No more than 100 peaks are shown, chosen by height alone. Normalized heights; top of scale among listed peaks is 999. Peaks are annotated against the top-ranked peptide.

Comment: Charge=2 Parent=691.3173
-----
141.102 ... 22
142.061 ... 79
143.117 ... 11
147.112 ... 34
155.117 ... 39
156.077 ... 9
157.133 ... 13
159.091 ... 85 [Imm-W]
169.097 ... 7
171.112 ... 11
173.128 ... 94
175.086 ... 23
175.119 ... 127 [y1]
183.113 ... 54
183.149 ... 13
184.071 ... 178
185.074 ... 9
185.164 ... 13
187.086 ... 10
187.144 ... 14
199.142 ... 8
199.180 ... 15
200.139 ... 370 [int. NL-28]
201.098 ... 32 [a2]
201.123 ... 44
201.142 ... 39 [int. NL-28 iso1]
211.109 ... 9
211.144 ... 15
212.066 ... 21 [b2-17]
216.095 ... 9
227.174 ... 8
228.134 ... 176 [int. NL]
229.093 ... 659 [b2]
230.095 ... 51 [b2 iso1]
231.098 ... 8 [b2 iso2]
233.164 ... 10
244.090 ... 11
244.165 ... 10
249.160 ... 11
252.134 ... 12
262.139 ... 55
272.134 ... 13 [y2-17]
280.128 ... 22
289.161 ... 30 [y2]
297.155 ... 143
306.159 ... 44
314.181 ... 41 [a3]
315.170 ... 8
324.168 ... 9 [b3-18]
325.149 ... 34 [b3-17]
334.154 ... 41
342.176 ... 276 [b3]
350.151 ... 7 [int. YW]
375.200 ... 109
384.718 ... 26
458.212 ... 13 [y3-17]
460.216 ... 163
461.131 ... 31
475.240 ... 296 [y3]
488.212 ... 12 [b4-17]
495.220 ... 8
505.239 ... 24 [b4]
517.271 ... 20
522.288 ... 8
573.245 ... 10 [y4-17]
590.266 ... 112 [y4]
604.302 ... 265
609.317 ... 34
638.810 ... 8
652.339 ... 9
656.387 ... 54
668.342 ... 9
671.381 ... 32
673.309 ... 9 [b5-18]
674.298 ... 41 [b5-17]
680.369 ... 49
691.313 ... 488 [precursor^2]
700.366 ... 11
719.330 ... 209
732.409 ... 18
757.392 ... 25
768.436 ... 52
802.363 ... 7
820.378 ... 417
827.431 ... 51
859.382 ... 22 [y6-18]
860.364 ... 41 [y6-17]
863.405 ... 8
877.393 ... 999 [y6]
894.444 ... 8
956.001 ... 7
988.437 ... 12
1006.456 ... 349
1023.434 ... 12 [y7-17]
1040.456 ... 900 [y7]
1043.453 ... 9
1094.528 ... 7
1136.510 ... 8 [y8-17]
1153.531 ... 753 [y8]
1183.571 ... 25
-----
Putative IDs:
1. [Carbamidomethyl]-GNLYWTDWNR - tentative, 60%
Observed mass: 1380.620 Da

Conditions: Sample source (organism): Homo sapiens. Sample conditions: material: kidney glomeruli (laser-microdissected, FFPE biopsy); clinical group: control (time zero kidney transplant). Digestion: trypsin. Instrument = Q Exactive.